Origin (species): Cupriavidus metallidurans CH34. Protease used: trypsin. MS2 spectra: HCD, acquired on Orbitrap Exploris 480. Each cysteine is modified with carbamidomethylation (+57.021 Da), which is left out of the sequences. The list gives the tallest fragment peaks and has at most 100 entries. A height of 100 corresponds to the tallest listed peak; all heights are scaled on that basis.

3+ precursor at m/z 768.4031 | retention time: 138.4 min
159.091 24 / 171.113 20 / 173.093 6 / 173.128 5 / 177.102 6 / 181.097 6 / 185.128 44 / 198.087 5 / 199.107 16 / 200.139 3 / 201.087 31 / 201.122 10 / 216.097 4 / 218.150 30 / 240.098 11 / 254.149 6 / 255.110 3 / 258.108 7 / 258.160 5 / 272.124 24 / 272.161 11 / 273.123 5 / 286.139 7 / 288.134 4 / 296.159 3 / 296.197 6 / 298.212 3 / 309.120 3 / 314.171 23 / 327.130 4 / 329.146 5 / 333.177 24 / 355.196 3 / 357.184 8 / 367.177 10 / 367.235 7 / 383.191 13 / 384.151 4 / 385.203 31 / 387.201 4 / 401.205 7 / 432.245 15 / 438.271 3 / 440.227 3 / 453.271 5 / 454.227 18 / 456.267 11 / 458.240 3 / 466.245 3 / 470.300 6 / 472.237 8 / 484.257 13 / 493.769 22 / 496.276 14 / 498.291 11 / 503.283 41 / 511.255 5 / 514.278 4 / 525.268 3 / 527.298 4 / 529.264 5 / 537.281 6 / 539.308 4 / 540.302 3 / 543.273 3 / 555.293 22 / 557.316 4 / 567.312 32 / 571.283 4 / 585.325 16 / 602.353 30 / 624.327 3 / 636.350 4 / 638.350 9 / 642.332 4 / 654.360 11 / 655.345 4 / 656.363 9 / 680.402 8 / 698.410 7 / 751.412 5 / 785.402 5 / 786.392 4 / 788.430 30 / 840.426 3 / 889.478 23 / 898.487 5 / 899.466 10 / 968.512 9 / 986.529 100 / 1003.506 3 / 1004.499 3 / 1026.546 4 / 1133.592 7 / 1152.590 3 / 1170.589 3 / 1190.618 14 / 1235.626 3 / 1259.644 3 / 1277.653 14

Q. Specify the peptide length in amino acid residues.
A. It has 22 residues.

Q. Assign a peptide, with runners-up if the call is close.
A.
1) IAEALSLAEQSGFPTWVAVDAK: almost certain, 99%

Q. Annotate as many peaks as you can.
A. imm W (159.091), int VA (171.113), int AE-CO (173.093), int PT-H2O (181.097), b2 (185.128), int QS-H2O (198.087), int PT (199.107), y2-H2O (200.139), int AE (201.087), y2-NH3 (201.122), int QS (216.097), y2 (218.150), int EQ-H2O (240.098), int ALS-H2O (254.149), int EQ (258.108), int AEA (272.124), int ALS (272.161), int AVD (286.139), int TW (288.134), b3-H2O (296.159), b3 (314.171), int AEQ (329.146), y3 (333.177), int TWV (387.201), int EALS (401.205), y4 (432.245), int TWVA (458.240), a5 (470.300), int PTWV (484.257), y9 2+ (493.769), b5 (498.291), y5 (503.283), int PTWVA (555.293), b6 (585.325), y6 (602.353), int PTWVAV (654.360), b7-H2O (680.402), b7 (698.410), y7 (788.430), y8 (889.478), b9 (898.487), y9-H2O (968.512), y9 (986.529), b10 (1026.546), y10 (1133.592), b12-H2O (1152.590), y11 (1190.618), y12-H2O (1259.644), y12 (1277.653)

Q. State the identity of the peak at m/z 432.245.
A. Peak at m/z 432.245, assigned y4: the last 4 residues (VDAK), charge 1+.

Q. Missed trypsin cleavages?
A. Count: 0.

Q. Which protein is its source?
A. Small ribosomal subunit protein uS4 (rpsD, Q1LI62), residues 156 to 177.